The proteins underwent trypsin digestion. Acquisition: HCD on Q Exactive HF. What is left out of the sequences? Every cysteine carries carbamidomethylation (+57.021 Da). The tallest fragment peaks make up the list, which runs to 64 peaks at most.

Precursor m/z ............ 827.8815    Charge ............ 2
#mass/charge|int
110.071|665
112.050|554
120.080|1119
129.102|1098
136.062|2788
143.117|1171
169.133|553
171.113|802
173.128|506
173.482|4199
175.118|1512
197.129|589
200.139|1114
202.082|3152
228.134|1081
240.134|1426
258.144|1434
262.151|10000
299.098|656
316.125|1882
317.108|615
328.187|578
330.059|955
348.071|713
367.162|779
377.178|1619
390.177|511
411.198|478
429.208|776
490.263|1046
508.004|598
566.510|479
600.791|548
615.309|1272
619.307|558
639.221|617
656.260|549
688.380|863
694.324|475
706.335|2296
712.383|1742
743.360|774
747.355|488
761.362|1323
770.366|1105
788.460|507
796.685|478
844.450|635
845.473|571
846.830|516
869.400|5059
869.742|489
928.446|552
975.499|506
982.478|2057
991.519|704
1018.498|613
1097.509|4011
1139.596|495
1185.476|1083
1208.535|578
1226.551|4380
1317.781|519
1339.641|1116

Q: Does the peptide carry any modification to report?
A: Yes. Modification list: deamidation on N12.

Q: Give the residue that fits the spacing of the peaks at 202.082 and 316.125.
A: Gap 114.043: asparagine (N), residue mass 114.043.

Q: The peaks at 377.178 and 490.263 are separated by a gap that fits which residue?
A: They sit 113.085 apart, and that matches leucine or isoleucine (L/I) (residue mass 113.084).

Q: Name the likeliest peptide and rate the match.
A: SNNLEDIYSELN(deam)SR (0.99)

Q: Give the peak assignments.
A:
m/z 175.118: y(1)+
m/z 262.151: y(2)+
m/z 377.178: y(3)+
m/z 490.263: y(4)+
m/z 619.307: y(5)+
m/z 706.335: y(6)+
m/z 869.400: y(7)+
m/z 982.478: y(8)+
m/z 1097.509: y(9)+
m/z 1226.551: y(10)+
m/z 1339.641: y(11)+
m/z 202.082: b(2)+
m/z 316.125: b(3)+
m/z 429.208: b(4)+
m/z 1208.535: y(10)-H2O+
m/z 299.098: b(3)-NH3+
m/z 411.198: b(4)-H2O+
m/z 200.139: internal-NL-CO
m/z 228.134: internal-NL

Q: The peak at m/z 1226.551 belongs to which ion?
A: m/z 1226.551 represents y(10)+, namely the last 10 residues (EDIYSELNSR), charge 1+.